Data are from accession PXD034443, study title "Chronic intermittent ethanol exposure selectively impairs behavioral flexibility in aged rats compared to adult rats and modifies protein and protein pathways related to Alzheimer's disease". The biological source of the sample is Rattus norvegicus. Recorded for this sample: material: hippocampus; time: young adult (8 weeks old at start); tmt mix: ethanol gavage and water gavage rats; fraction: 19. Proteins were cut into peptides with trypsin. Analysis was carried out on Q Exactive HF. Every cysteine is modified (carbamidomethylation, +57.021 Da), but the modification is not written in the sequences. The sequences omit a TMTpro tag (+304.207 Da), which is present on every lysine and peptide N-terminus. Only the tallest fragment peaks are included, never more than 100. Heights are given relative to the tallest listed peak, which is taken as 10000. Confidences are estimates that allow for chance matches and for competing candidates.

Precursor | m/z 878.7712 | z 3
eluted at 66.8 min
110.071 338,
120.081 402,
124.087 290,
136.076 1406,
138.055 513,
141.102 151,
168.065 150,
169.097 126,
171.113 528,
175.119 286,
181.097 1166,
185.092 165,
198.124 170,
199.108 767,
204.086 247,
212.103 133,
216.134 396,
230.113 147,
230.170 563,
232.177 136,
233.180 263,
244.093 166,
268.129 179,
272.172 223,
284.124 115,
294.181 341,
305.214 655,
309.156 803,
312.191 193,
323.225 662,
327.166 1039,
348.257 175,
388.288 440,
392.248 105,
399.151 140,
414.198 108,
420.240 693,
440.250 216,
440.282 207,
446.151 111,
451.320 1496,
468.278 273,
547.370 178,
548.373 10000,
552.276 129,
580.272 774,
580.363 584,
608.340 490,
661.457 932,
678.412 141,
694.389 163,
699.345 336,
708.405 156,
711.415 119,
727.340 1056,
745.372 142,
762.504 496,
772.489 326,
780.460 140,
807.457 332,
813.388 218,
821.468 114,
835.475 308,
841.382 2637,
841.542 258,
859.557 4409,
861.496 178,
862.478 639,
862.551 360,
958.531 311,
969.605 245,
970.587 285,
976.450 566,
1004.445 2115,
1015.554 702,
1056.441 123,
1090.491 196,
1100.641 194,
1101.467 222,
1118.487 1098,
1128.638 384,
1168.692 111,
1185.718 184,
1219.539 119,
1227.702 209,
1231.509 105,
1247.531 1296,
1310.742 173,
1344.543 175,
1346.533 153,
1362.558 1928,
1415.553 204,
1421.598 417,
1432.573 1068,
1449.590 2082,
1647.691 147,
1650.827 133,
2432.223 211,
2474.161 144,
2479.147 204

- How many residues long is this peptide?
  17 residues long.

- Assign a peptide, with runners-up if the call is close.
  1. DCFNYNEDSPTQPTLPK (near certain)

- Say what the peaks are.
  120.081 -> imm(F) | 136.076 -> imm(Y) | 171.113 -> int PT-CO | 181.097 -> int PT-H2O | 185.092 -> int SP | 199.108 -> int PT | 212.103 -> int TQ-H2O | 230.113 -> int TQ | 244.093 -> int NE | 294.181 -> int PTL-H2O | 305.214 -> whole tag | 309.156 -> int PTQ-H2O | 312.191 -> int PTL | 327.166 -> int PTQ | 392.248 -> a1 | 414.198 -> int SPTQ | 420.240 -> b1 | 440.250 -> int QPTL | 446.151 -> int NEDS | 451.320 -> y1 | 548.373 -> y2 | 552.276 -> a2 | 580.272 -> b2 | 661.457 -> y3 | 694.389 -> y10^2 | 699.345 -> a3 | 727.340 -> b3 | 762.504 -> y4 | 813.388 -> a4 | 841.382 -> b4 | 841.542 -> y5-H2O | 859.557 -> y5 | 969.605 -> y6-H2O | 970.587 -> y6-NH3 | 976.450 -> a5 | 1004.445 -> b5 | 1090.491 -> a6 | 1101.467 -> b6-NH3 | 1118.487 -> b6 | 1168.692 -> y8-NH3 | 1185.718 -> y8 | 1219.539 -> a7 | 1247.531 -> b7 | 1344.543 -> b8-H2O | 1362.558 -> b8 | 1421.598 -> a9 | 1432.573 -> b9-NH3 | 1449.590 -> b9 | 1647.691 -> b11